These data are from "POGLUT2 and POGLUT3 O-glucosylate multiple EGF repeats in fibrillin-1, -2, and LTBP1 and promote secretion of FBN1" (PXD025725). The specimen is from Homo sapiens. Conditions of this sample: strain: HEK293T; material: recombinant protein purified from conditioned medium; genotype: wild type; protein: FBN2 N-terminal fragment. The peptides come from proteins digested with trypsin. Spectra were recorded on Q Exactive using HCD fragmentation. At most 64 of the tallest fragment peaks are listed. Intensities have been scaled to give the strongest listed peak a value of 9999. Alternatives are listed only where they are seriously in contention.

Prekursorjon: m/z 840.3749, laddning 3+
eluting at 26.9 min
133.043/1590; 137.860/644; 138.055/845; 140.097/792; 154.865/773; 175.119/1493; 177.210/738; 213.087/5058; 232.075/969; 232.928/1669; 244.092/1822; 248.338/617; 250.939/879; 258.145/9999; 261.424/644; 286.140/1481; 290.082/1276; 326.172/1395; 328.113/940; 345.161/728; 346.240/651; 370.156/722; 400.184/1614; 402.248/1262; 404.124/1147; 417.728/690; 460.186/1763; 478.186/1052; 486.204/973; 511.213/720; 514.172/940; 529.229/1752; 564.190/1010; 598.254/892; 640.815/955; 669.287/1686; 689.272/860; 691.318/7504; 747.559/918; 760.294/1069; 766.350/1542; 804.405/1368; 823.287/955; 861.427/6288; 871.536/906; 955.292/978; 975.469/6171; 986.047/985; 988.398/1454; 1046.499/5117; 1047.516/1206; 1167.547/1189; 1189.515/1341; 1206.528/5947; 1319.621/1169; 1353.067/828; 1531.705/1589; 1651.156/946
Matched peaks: 175.119 y1; 402.248 y3; 691.318 y5; 804.405 y6; 861.427 y7; 975.469 y8; 1046.499 y9; 1206.528 y10; 1319.621 y11; 1531.705 y13; 766.350 y13 2+; 286.140 b2; 400.184 b3; 529.229 b4; 760.294 b6; 988.398 b8; 1189.515 y10-NH3; 511.213 b4-H2O; 258.145 a2; 213.087 internal DP; 232.075 internal C[+57.0215]A; 244.092 internal NE; 290.082 internal EC[+57.0215]; 326.172 internal LDP; 328.113 internal DPD; 345.161 internal C[+57.0215]AL; 404.124 internal NEC[+57.0215]; 460.186 internal C[+57.0215]ALD; 486.204 internal PDIC[+57.0215]; 133.043 immonium C(cam)
Peptide candidates:
1. [+57.0215]-DINEC[+57.0215]ALDPDIC[+57.0215]ANGIC[+57.0215]ENLR (confidence 35%)
2. D[+57.0215]INEC[+57.0215]ALDPDIC[+57.0215]ANGIC[+57.0215]ENLR (confidence 25%)
Precursor neutral mass: 2518.103 Da